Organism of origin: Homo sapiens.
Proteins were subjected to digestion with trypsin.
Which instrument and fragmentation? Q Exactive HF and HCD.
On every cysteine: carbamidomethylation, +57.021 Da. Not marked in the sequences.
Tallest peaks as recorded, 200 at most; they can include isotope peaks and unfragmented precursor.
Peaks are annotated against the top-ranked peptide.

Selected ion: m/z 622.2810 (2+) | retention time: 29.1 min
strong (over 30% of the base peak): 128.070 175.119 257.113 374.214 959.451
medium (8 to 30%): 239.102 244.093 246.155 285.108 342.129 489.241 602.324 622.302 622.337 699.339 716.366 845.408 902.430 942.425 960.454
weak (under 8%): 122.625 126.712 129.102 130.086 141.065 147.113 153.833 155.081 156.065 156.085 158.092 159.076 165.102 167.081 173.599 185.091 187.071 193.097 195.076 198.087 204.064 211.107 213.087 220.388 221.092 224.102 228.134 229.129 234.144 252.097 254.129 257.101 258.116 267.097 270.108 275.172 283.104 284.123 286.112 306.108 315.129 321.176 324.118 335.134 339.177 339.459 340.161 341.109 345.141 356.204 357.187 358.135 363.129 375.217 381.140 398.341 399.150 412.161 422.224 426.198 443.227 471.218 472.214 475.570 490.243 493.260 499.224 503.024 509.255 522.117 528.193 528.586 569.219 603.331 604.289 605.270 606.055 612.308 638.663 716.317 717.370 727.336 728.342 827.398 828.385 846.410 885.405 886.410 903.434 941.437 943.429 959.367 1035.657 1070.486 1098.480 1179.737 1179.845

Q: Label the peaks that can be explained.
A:
175.119 → y1 +R
246.155 → y2 +A
374.214 → y3 +Q
489.241 → y4 +D
602.324 → y5 +L
716.366 → y6 +N
845.408 → y7 +E
902.430 → y8 +G
959.451 → y9 +G
156.065 → b1 +(+26)-E
285.108 → b2 +E
342.129 → b3 +G
399.150 → b4 +G
528.193 → b5 +E
158.092 → y1-NH3
229.129 → y2-NH3
356.204 → y3-H2O
357.187 → y3-NH3
472.214 → y4-NH3
699.339 → y6-NH3
827.398 → y7-H2O
828.385 → y7-NH3
885.405 → y8-NH3
941.437 → y9-H2O
942.425 → y9-NH3
1070.486 → y10-H2O
267.097 → b2-H2O
324.118 → b3-H2O
381.140 → b4-H2O
128.070 → a1
257.113 → a2
159.076 → internal-EG-CO
187.071 → internal-EG
228.134 → internal-NL
244.093 → internal-EN
315.129 → internal-DQA
358.135 → internal-GGEN
471.218 → internal-NLDQ
258.116 → a2 isotope
286.112 → b2 isotope
375.217 → y3 isotope
490.243 → y4 isotope
603.331 → y5 isotope
717.370 → y6 isotope
846.410 → y7 isotope
886.410 → y8-NH3 isotope
903.434 → y8 isotope
943.429 → y9-NH3 isotope
960.454 → y9 isotope

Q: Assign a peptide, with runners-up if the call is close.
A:
  (+26)-EEGGENLDQAR, probability 90%

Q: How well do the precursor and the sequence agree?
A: The m/z should be 622.2811 in theory, so the error is -0.2 ppm.